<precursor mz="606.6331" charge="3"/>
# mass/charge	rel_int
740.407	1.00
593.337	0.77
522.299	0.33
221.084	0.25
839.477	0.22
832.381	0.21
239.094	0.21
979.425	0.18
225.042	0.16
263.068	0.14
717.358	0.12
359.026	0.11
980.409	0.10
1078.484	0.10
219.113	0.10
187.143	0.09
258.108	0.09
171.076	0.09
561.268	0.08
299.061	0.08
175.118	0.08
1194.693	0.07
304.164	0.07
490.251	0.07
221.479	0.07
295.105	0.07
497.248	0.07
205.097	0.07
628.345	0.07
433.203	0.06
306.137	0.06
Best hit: FGVEQGVDM(+15.99)VFASFIR (confidence 0.99)
Molecular formula: C83H124N20O24S
Calculated mass: 1816.8818 Da
Mass error: -2.4 ppm
Neutral mass: 1816.877 Da
Peak labels: [(175.12, "y1"), (522.30, "y4"), (593.34, "y5"), (740.41, "y6"), (839.48, "y7"), (205.10, "b2"), (304.16, "b3"), (433.20, "b4"), (561.27, "b5"), (717.36, "b7"), (832.38, "b8"), (979.43, "b9"), (1078.48, "b10"), (219.11, "int(FA)"), (258.11, "int(EQ)"), (263.07, "int(DM(+15.99))")]

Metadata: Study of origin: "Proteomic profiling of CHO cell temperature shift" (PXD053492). The sample is from Cricetulus griseus. The study asks how lowering culture temperature changes the proteome of a monoclonal antibody-producing CHO-K1 cell line. Shake-flask cultures were grown at 37 °C, and after 48 h some flasks were shifted to 31 °C while the others stayed at 37 °C. Cells were sampled for label-free LC-MS/MS proteomics. Experimental condition: strain: CHO-K1 (monoclonal antibody producing); material: cells; medium: SFM-II; treatment: temperature shift to 31 °C. Enzyme: trypsin. Instrument = Orbitrap Eclipse; fragmentation = HCD.